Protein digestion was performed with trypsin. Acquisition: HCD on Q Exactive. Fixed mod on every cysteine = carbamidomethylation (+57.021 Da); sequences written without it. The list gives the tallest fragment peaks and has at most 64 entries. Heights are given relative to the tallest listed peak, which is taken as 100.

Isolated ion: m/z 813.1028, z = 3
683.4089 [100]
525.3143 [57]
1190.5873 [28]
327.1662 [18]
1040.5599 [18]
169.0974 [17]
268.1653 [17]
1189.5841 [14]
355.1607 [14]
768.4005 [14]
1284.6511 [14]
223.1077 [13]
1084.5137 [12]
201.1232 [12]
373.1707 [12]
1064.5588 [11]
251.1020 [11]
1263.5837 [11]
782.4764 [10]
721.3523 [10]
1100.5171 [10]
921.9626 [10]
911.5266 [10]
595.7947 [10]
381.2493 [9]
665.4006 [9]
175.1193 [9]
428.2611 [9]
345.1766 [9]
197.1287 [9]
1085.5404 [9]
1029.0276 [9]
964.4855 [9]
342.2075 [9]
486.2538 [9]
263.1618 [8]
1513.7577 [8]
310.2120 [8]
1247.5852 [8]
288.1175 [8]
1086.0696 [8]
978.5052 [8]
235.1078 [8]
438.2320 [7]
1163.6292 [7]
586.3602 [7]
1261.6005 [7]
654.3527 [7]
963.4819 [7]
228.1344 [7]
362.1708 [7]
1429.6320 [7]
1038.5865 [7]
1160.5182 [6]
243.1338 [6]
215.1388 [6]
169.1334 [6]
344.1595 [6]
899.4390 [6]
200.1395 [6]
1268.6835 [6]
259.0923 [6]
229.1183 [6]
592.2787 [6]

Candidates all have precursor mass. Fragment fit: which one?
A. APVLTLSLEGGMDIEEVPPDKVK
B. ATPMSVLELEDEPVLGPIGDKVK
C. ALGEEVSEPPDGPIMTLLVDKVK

Option: A; peptide: APVLTLSLEGGMDIEEVPPDKVK. The b and y ions that match come to 16 for A, 0 for B and 0 for C.

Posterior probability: 99%
Peak assignments:
169.0974 b2
268.1653 b3
310.2120 internal-PVL
342.2075 y6²⁺
381.2493 b4
438.2320 internal-PPDK
586.3602 y5
665.4006 y6-H2O
683.4089 y6
782.4764 y7
911.5266 y8
921.9626 y17²⁺
978.5052 y18²⁺
1029.0276 y19²⁺
1038.5865 b11
1040.5599 y9
1268.6835 y11
1284.6511 b13
1513.7577 y14
Likely co-fragmented peptide: ESGVLPYTVM[+15.9949]VYGQMNEPPGVR (3+, m/z 813.73): y1 175.1193, b4 373.1707, y4 428.2611, b5 486.2538, y5 525.3143, y6 654.3527, y7 768.4005, y8 899.4390, y10 1084.5137, y11 1247.5852